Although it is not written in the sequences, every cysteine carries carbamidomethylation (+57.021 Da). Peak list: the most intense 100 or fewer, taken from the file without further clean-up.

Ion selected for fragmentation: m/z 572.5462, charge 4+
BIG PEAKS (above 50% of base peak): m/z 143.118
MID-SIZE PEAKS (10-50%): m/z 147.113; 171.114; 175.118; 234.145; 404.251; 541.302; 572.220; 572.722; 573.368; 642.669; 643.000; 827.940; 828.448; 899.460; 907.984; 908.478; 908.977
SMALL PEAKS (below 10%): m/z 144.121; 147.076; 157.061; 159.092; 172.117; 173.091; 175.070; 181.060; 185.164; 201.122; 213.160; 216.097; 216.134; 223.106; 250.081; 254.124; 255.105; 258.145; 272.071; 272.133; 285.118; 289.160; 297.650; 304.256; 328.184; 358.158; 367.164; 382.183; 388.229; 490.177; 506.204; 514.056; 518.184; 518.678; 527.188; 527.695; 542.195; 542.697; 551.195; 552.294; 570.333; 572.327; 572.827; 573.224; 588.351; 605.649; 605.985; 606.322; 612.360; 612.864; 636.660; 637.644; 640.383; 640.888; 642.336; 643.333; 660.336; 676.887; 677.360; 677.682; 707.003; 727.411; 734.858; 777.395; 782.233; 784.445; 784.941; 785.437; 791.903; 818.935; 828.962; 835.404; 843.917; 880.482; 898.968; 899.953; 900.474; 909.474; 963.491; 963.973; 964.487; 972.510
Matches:
1. GLSSQCSNTEKRLWVHGLSK | 99%
Modified residues: only the fixed ones; Molecular formula: C97H159N31O31S; Calculated mass: 2286.1539 Da; Share of listed intensity explained: 45%; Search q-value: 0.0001; From protein: Semenogelin-2 (SEMG2, Q02383); Residues: 154-173; Organism: Homo sapiens; Order not fixed by the main ion series: G1-L2, S4-Q5, E10-W14, G17-L18
What each peak is: a2 143.118 | b2 171.114 | y15++ 907.984 | y14++ isotope 828.448 | y1 147.113 | y14++ 827.940 | y2 234.145 | y4 404.251 | y15-NH3++ 899.460 | y5 541.302 | SS-CO internal 147.076 | SQ internal 216.097 | SS internal 175.070 | a2 isotope 144.121 | y12++ 727.411 | y16-NH3++ 963.491 | y13++ isotope 784.941 | y2-H2O 216.134 | LS internal 201.122 | y13++ 784.445 | SS-H2O internal 157.061 | y15-H2O++ 898.968 | y11++ 676.887 | y15+++ isotope 605.985 | y6 640.383 | b3 258.145 | y15+++ 605.649 | y14-H2O++ 818.935 | y13++ 2nd isotope 785.437 | y15+++ 2nd isotope 606.322 | b2 isotope 172.117 | imm(W) 159.092

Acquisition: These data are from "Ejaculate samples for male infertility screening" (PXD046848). Sample organism: Homo sapiens. Proteins were cut into peptides with trypsin. Spectrometer: Q Exactive HF.